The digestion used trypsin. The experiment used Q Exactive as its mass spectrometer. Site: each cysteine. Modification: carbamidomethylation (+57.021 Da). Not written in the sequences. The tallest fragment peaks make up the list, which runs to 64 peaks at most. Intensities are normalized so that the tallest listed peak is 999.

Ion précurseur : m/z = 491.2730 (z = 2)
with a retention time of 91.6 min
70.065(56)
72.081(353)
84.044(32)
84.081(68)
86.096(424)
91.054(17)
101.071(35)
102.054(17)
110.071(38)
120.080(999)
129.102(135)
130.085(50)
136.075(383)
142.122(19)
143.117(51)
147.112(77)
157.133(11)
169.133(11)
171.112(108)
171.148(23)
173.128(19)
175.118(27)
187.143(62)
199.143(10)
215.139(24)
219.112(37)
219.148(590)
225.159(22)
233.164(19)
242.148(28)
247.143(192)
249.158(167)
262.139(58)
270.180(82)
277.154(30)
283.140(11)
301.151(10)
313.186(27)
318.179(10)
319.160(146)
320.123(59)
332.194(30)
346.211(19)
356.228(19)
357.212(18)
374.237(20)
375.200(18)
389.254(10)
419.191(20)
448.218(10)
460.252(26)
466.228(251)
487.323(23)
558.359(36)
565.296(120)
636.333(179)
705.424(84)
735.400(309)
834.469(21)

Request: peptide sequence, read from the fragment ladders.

The precursor ion at m/z 491.2730 carries charge 2+, so its neutral mass is 980.531 Da.

Here is the y series, read from the C-terminus and starting from water plus a proton (19.018):
y1 147.112: +128.094 = K
y2 262.139: +115.027 = D
y3 319.160: +57.021 = G
y4 466.228: +147.068 = F
y5 565.296: +99.068 = V
y6 636.333: +71.037 = A
y7 735.400: +99.067 = V
y8 834.469: +99.069 = V
Last y ion to MH+: 147.07 = F

From a start of one proton (1.007), the b ions read from the N-terminal end:
b2 247.143: +246.136 = a gap that could be F + V
b3 346.211: +99.068 = V

Spectrum assigned to FVVAVFGDK (calc. 980.533 Da).

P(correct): 99%
Peak assignments: 72.081 imm(V) | 84.081 imm(K-NH3) | 120.080 imm(F) | 129.102 y1-H2O+ | 130.085 y1-NH3+ | 143.117 int VA-CO | 147.112 y1+ | 171.112 int VA | 171.148 int VV-CO | 199.143 int VV | 219.148 a2+ | 247.143 b2+ | 262.139 y2+ | 270.180 int VVA | 301.151 y3-H2O+ | 318.179 int AVF | 319.160 y3+ | 320.123 int FGD | 346.211 b3+ | 375.200 int AVFG | 419.191 int VFGD | 448.218 y4-H2O+ | 466.228 y4+ | 565.296 y5+ | 636.333 y6+ | 735.400 y7+ | 834.469 y8+
Likely co-fragmented peptide: YLFALQVK (2+, m/z 491.29): 277.154 b2+ | 374.237 y3+ | 487.323 y4+ | 558.359 y5+ | 705.424 y6+